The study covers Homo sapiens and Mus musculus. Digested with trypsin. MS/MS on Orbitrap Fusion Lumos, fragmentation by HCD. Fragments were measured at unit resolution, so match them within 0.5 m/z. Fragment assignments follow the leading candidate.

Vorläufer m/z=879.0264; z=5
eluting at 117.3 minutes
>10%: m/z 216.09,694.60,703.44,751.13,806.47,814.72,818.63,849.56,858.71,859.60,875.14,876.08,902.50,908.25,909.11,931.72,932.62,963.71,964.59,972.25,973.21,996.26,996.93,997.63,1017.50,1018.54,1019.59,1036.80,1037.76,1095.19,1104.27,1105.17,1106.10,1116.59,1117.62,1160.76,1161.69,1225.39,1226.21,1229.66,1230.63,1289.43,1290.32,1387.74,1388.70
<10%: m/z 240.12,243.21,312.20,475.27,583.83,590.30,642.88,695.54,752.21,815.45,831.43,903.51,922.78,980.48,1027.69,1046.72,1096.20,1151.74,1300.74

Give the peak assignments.
| m/z | ion |
|---|---|
| 312.20 | y_2 |
| 475.27 | y_3 |
| 590.30 | y_4 |
| 703.44 | y_5 |
| 831.43 | y_6 |
| 902.50 | y_7 |
| 1017.50 | y_8 |
| 1116.59 | y_9 |
| 1229.66 | y_10 |
| 1300.74 | y_11 |
| 1387.74 | y_12 |
| 694.60 | y_12^2+ |
| 751.13 | y_13^2+ |
| 858.71 | y_15^2+ |
| 908.25 | y_16^2+ |
| 972.25 | y_17^2+ |
| 1036.80 | y_18^2+ |
| 849.56 | b_7 |
| 818.63 | b_14^2+ |
| 875.14 | b_15^2+ |
| 931.72 | b_16^2+ |
| 996.26 | b_17^2+ |
| 1046.72 | b_18^2+ |
| 1104.27 | b_19^2+ |
| 1160.76 | b_20^2+ |
| 1225.39 | b_21^2+ |
| 1289.43 | b_22^2+ |
| 1027.69 | y_18-18^2+ |
| 1095.19 | b_19-18^2+ |
| 1151.74 | b_20-18^2+ |
| 903.51 | y_7 iso1 |
| 1018.54 | y_8 iso1 |
| 1117.62 | y_9 iso1 |
| 1230.63 | y_10 iso1 |
| 1388.70 | y_12 iso1 |

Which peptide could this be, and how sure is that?
  FEESKEVAETSM(+15.99)HNLLETDIEQVSQLSALVDAQLDYHR [99%]